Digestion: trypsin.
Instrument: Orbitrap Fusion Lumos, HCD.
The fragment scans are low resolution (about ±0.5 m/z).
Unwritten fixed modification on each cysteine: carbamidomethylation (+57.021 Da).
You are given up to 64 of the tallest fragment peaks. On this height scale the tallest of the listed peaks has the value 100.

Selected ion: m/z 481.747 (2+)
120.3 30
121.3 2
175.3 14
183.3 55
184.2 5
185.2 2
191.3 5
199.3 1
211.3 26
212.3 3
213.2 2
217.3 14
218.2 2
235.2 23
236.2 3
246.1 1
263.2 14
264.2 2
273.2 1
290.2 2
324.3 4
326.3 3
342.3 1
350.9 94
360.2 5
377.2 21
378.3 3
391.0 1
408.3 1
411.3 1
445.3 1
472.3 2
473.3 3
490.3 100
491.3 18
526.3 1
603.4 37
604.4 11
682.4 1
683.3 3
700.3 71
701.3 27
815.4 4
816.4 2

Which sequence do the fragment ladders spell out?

Taking the precursor at m/z 481.747 with its charge of 2+, we get a neutral mass of 961.479 Da.

y ions read from the C-terminal end; the starting point is water plus a proton (19.018):
y1 175.3: +156.3 = R
y2 290.2: +114.9 = D
y3 377.2: +87.0 = S
y4 490.3: +113.1 = L/I
y5 603.4: +113.1 = L/I
y6 700.3: +96.9 = P
y7 815.4: +115.1 = D
Whole peptide (MH+) minus the last y ion: 147.1 = F

Record: peptide FDPIISDR, matched; mass 961.487 Da, calculated. The steps do not tell L from I, so the letters chosen there are not shown by the ladders.

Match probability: 0.90
Ions assigned: 175.3 (y1); 235.2 (a2); 263.2 (b2); 290.2 (y2); 350.9 (y6^2); 377.2 (y3); 378.3 (y3 M+1); 490.3 (y4); 491.3 (y4 M+1); 603.4 (y5); 604.4 (y5 M+1); 683.3 (y6-17); 700.3 (y6); 701.3 (y6 M+1); 815.4 (y7); 816.4 (y7 M+1)